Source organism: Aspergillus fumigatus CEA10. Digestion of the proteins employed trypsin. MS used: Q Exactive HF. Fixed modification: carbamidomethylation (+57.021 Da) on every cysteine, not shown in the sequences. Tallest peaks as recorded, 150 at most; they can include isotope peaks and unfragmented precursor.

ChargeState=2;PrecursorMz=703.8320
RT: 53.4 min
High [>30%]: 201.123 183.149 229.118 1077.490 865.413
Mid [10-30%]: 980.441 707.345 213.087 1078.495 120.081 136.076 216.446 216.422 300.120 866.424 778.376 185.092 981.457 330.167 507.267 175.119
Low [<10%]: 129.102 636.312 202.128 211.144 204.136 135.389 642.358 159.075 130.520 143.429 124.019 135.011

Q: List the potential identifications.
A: DITPDSAAEFNAR
Estimated confidence: confident

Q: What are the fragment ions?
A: 120.081 [imm. F]; 159.075 [internal-SA]; 175.119 [y1]; 185.092 [internal-PD-28]; 201.123 [a2]; 202.128 [a2 13C]; 213.087 [internal-PD]; 229.118 [b2]; 300.120 [internal-PDS]; 330.167 [b3]; 507.267 [y4]; 636.312 [y5]; 707.345 [y6]; 778.376 [y7]; 865.413 [y8]; 866.424 [y8 13C]; 980.441 [y9]; 1077.490 [y10]; 1078.495 [y10 13C]

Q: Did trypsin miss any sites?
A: No.

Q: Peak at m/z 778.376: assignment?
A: Identity of m/z 778.376: y7 - the last 7 residues (AAEFNAR), charge 1+.

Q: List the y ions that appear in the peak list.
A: y1, y4, y5, y6, y7, y8, y9 and y10.